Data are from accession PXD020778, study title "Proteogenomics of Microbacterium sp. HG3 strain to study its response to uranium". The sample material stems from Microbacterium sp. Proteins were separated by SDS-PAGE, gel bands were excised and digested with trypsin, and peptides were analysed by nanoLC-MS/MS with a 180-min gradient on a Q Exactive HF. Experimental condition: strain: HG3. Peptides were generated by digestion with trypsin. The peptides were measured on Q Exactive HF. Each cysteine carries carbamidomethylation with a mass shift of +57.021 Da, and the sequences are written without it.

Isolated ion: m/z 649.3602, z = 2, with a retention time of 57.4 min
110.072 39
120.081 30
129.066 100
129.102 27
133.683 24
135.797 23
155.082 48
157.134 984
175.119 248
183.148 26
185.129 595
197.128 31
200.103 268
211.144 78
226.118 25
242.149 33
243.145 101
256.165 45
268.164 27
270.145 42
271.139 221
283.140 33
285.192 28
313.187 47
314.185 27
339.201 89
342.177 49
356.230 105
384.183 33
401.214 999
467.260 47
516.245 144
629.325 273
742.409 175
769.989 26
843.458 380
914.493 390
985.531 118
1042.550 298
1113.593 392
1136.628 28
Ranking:
1. AIAGAATILDPER	0.80
2. ALAGAATLLDPER	0.15
Measured neutral mass: 1296.706 Da
Fragment annotation under the best match: [(129.066, "internal-AG"), (157.134, "a2"), (175.119, "y1"), (185.129, "b2"), (200.103, "internal-AGA"), (242.149, "internal-IAG"), (256.165, "b3"), (271.139, "internal-AGAA"), (285.192, "a4"), (313.187, "b4"), (401.214, "y3"), (516.245, "y4"), (629.325, "y5"), (742.409, "y6"), (843.458, "y7"), (914.493, "y8"), (985.531, "y9"), (1042.550, "y10"), (1113.593, "y11")]